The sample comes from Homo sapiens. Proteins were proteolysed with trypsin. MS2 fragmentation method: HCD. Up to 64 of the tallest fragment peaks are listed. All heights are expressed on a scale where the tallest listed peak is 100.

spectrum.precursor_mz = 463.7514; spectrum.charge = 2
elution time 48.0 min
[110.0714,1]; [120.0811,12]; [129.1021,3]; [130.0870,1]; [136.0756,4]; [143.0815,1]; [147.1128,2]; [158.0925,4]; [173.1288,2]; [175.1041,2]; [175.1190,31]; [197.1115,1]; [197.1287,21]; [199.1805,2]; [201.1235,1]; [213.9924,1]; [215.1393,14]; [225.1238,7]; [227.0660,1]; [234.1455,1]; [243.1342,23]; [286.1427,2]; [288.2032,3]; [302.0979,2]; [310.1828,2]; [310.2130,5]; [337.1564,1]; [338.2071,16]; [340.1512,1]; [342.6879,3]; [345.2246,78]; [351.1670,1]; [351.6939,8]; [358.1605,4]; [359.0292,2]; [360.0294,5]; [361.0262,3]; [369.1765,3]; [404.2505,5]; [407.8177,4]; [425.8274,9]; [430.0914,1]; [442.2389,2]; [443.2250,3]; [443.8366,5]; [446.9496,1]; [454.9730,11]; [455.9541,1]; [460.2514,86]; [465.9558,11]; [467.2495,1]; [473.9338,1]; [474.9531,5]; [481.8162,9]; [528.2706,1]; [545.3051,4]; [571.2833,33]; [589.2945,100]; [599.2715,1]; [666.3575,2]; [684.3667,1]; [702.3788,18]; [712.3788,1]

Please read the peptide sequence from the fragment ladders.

From precursor m/z 463.7514 and charge 2+, the neutral mass comes to 925.488 Da.

The y series goes from the C-terminus, and its starting value is water plus a proton (19.018):
y1 175.1190: +156.1012 = R
y2 288.2032: +113.0842 = L/I
y3 345.2246: +57.0214 = G
y4 460.2514: +115.0268 = D
y5 589.2945: +129.0431 = E
y6 702.3788: +113.0843 = L/I
MH+ - last y ion: 224.12 = a gap (residues unknown)

b series, reading in from the N-terminus, initial value a proton (1.007):
b(n) 225.1238: +224.1165 = a gap (residues unknown)
b(n) 338.2071: +113.0833 = L/I
b(n) 467.2495: +129.0424 = E

That gives [224.1165 Da]LEDGLR; these steps do not settle the rest. L stands for leucine or isoleucine, which have the same mass.

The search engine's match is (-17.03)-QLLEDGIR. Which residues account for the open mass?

(-17.03)-QL accounts for the 224.1165 gap (calc. 224.116).
The whole peptide comes to 925.487 Da, against 925.488 measured.

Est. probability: 99%
Fragment ions:
m/z 158.0925: y(1)-NH3+
m/z 175.1190: y(1)+
m/z 197.1287: a(2)+
m/z 215.1393: internal LE-CO
m/z 225.1238: b(2)+
m/z 243.1342: internal LE
m/z 286.1427: y(5)-H2O++
m/z 288.2032: y(2)+
m/z 302.0979: internal EDG
m/z 310.2130: a(3)+
m/z 338.2071: b(3)+
m/z 340.1512: internal LED-H2O
m/z 342.6879: y(6)-H2O++
m/z 345.2246: y(3)+
m/z 351.6939: y(6)++
m/z 358.1605: internal LED
m/z 442.2389: y(4)-H2O+
m/z 443.2250: y(4)-NH3+
m/z 460.2514: y(4)+
m/z 467.2495: b(4)+
m/z 571.2833: y(5)-H2O+
m/z 589.2945: y(5)+
m/z 684.3667: y(6)-H2O+
m/z 702.3788: y(6)+